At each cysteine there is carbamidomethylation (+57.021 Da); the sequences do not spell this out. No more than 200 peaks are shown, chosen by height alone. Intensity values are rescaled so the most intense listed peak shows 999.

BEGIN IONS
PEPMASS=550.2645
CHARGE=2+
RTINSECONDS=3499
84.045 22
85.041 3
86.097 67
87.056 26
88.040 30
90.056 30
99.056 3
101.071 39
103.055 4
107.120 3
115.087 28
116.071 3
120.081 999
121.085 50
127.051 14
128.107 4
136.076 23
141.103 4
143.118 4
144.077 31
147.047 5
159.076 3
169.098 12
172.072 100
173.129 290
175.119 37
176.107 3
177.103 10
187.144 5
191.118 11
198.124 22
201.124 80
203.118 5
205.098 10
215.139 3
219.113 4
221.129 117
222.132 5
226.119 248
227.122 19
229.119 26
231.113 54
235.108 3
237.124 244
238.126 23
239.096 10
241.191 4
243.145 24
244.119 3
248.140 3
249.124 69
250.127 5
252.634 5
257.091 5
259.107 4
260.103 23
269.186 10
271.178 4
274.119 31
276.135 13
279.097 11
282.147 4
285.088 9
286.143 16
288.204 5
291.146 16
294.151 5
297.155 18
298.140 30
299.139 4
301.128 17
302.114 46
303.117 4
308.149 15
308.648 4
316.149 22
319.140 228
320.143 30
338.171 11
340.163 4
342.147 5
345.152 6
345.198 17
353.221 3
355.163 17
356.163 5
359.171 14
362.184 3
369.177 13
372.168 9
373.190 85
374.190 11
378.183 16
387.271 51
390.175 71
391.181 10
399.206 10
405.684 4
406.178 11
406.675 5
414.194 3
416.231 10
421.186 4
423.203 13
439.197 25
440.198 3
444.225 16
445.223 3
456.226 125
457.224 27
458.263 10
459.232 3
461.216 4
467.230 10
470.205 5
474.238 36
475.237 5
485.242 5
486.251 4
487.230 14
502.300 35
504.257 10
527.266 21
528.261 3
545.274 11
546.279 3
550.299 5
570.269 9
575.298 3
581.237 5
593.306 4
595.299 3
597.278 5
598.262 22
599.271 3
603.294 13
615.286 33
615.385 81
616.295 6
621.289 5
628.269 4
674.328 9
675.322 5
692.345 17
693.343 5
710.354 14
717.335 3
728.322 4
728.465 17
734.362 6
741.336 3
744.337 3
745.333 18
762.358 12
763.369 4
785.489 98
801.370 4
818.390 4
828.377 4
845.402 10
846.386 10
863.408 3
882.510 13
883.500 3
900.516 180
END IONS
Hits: {"NGFAPQFTFA": "very strong, 99%"}
PTMs: none; Formula: C53H70N12O14; Calculated mass: 1098.5134 Da; Intensity explained: 61%; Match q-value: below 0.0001; Protein: Membrane protein (FRAAL4467, Q0RHC0); Protein positions: 318-327; Order taken from the database: N1-G2
Annotated peaks: 84.045 imm Q-NH3; 87.056 a1; 90.056 y1; 101.071 imm Q; 120.081 imm F; 121.085 imm F isotope; 141.103 internal-AP-CO; 144.077 a2; 169.098 internal-AP; 172.072 b2; 177.103 internal-GF-CO; 198.124 internal-PQ-CO; 205.098 internal-GF; 219.113 y2-H2O; 221.129 internal-FT-CO; 222.132 internal-FT-CO isotope; 226.119 internal-PQ; 227.122 internal-PQ isotope; 231.113 internal-FT-H2O; 237.124 y2; 238.126 y2 isotope; 248.140 internal-QF-CO; 249.124 internal-FT; 250.127 internal-FT isotope; 276.135 internal-QF; 291.146 a3; 297.155 internal-APQ; 301.128 b3-H2O; 302.114 b3-NH3; 303.117 b3-NH3 isotope; 319.140 b3; 320.143 b3 isotope; 338.171 y3; 362.184 a4; 372.168 b4-H2O; 373.190 internal-PQF; 374.190 internal-PQF isotope; 390.175 b4; 391.181 b4 isotope; 444.225 internal-FAPQ; 459.232 a5; 467.230 y4-H2O; 470.205 b5-NH3; 474.238 internal-PQFT; 475.237 internal-PQFT isotope; 485.242 y4; 487.230 b5; 597.278 b6-H2O; 598.262 b6-NH3; 599.271 b6-NH3 isotope; 615.286 b6; 616.295 b6 isotope; 692.345 y6-H2O; 693.343 y6-H2O isotope; 710.354 y6; 734.362 a7; 745.333 b7-NH3; 762.358 b7; 763.369 b7 isotope; 845.402 b8-H2O; 846.386 b8-NH3; 863.408 b8
Likely co-fragmented peptide: SLDGLLDVLR, 2+, precursor 550.82. Ions: 175.119 y1; 201.124 b2; 288.204 y2; 316.149 b3; 387.271 y3; 502.300 y4; 615.385 y5; 728.465 y6; 785.489 y7; 900.516 y8

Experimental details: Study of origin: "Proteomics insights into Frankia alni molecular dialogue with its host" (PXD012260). The sample derives from Frankia alni ACN14a. Conditions of this sample: strain: ACN14a. Digestion was done with trypsin. Tandem mass spectra were obtained on Q Exactive.